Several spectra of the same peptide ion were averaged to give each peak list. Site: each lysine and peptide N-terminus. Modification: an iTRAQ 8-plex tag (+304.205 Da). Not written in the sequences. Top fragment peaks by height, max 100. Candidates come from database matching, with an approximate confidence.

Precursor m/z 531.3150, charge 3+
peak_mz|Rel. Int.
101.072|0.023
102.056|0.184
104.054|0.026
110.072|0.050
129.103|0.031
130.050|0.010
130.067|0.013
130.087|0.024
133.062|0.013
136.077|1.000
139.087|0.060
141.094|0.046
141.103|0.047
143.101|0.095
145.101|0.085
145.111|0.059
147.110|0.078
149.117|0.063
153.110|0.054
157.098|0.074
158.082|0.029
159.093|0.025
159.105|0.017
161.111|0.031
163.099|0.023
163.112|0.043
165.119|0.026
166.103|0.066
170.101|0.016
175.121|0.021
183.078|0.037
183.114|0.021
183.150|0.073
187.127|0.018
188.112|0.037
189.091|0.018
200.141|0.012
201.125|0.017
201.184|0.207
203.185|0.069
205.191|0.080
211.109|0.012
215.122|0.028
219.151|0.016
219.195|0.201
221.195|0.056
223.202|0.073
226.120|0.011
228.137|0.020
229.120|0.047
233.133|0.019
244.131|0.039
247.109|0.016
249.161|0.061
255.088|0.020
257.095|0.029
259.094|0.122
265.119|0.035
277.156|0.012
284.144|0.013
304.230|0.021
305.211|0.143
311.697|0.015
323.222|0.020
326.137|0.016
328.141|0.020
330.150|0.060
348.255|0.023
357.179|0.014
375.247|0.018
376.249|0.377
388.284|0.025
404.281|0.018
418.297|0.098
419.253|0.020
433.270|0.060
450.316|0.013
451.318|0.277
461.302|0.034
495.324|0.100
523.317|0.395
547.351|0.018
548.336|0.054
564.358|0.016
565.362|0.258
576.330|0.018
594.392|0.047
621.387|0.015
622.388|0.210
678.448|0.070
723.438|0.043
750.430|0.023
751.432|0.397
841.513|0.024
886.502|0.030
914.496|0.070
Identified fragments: 102.056 imm(E); 136.077 imm(Y); 200.141 int(LN-28); 201.125 int(VE-28); 211.109 int(VE-18); 228.137 int(LN); 229.120 int(VE); 249.161 int(YL-28); 277.156 int(YL); 305.211 whole tag; 348.255 a1; 376.249 b1; 451.318 y1; 495.324 a2; 523.317 b2; 547.351 y2-18; 548.336 y2-17; 565.362 y2; 594.392 a3; 622.388 b3; 678.448 y3; 723.438 a4; 751.432 b4; 841.513 y4; 886.502 a5; 914.496 b5
Candidate: AFVEYLNK - 0.99
Mods: only the fixed ones
Calculated mass: 1590.9231 Da
Share of listed intensity explained: 57%
Taxon: Escherichia coli
Order not shown by the fragments: none

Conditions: The sample was taken from Escherichia coli. Precursors were fragmented using HCD.